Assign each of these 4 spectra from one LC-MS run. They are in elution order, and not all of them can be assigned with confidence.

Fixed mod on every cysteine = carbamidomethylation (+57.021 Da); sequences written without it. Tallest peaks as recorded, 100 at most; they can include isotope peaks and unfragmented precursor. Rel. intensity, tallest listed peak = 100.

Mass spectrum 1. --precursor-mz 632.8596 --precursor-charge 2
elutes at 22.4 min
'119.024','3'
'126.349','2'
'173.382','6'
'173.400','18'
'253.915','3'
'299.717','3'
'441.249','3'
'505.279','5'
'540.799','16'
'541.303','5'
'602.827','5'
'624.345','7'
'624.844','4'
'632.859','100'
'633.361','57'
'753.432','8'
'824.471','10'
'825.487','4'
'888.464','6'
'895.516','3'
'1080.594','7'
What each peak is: 753.432: y7; 824.471: y8; 895.516: y9; 505.279: y10^2+; 1080.594: y11; 540.799: y11^2+; 441.249: b5; 624.345: precursor-17^2+; 632.859: precursor^2+; 541.303: y11^2+ M+1; 624.844: precursor-17^2+ M+1; 633.361: precursor^2+ M+1
ID: AIANAAHLVATGR (good, 90%)
Mods: none
Chemical formula: C54H93N19O16
Explained intensity: 82%
Taxon: Ferrimicrobium acidiphilum
Order taken from the database: A1-I2, H7-R13

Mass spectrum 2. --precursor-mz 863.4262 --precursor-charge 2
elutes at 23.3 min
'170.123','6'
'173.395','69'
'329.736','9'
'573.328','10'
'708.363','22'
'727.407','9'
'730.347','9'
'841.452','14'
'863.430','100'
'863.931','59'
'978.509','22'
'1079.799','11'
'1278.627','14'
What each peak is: 573.328: y5; 727.407: y7; 841.452: y8; 978.509: y9; 708.363: y13^2+
ID: YFHNSVHNPGDIGIR (good, 90%)
Mods: none
Chemical formula: C77H112N24O22
Explained intensity: 22%
Taxon: Ferrimicrobium acidiphilum
Order taken from the database: Y1-F2, H3-V6, P9-G10, D11-R15

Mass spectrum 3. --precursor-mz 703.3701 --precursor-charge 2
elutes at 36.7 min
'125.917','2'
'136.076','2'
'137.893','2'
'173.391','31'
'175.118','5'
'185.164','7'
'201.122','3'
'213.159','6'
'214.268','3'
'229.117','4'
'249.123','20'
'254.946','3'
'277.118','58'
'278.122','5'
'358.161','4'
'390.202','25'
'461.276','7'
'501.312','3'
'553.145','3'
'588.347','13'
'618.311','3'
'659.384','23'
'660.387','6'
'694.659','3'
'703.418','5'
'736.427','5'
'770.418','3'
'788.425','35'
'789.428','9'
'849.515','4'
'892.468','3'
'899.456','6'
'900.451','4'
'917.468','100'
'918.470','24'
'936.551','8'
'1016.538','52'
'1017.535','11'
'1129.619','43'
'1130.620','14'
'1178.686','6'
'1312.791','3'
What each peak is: 175.118: y1; 501.312: y4; 588.347: y5; 659.384: y6; 788.425: y7; 917.468: y8; 1016.538: y9; 1129.619: y10; 277.118: b2; 390.202: b3; 618.311: b5; 770.418: y7-18; 899.456: y8-18; 249.123: a2; 185.164: int(LV-28); 201.122: int(VE-28); 213.159: int(LV); 229.117: int(VE); 358.161: int(VEE); 278.122: b2 M+1; 660.387: y6 M+1; 789.428: y7 M+1; 918.470: y8 M+1; 1017.535: y9 M+1; 1130.620: y10 M+1
ID: FELVEEASNVLR (firm, 99%)
Mods: none
Chemical formula: C62H100N16O21
Explained intensity: 84%
Taxon: Ferrimicrobium acidiphilum
Order taken from the database: F1-E2, N9-L11

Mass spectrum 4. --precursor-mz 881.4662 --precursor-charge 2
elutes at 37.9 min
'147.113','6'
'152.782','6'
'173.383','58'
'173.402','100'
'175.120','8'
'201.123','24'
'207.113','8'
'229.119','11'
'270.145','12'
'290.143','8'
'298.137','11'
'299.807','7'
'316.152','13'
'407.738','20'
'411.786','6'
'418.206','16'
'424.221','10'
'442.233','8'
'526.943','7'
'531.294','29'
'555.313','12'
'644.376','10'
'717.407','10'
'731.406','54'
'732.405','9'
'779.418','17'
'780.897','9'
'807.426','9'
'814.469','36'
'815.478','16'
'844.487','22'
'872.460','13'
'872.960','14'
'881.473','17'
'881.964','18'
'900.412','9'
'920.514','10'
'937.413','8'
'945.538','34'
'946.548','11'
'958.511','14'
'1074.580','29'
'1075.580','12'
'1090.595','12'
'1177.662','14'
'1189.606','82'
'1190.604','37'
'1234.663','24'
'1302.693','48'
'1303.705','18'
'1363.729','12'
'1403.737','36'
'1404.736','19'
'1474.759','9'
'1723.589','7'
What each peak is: 175.120: y1; 290.143: y2; 418.206: y3; 531.294: y4; 644.376: y5; 731.406: y6; 844.487: y7; 945.538: y8; 1074.580: y9; 1189.606: y10; 1302.693: y11; 1403.737: y12; 1474.759: y13; 779.418: y14-18^2+; 270.145: b3-18; 442.233: b5-18; 555.313: b6-18; 872.460: precursor-18^2+; 201.123: int(IS); 229.119: int(LN[Deamidated]); 732.405: y6 M+1; 872.960: precursor-18^2+ M+1; 946.548: y8 M+1; 1075.580: y9 M+1; 1190.604: y10 M+1; 1303.705: y11 M+1; 1404.736: y12 M+1
ID: VSTATLN[Deamidated]ETISIIQN[Deamidated]R (fair, 75%) / VSTATLN[Deamidated]ETISIIQ[Deamidated]NR (speculative, 20%)
Taxon: Ferrimicrobium acidiphilum

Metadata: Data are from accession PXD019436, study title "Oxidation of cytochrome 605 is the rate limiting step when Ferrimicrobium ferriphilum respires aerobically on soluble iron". The origin of the sample is Ferrimicrobium acidiphilum DSM 19497. Recorded for this sample: run type: fraction series; strain: DSM 19497; material: cells; fraction: basic reverse phase fraction 10. Cleavage enzyme: trypsin. Note that the data were acquired on Orbitrap Fusion with HCD fragmentation.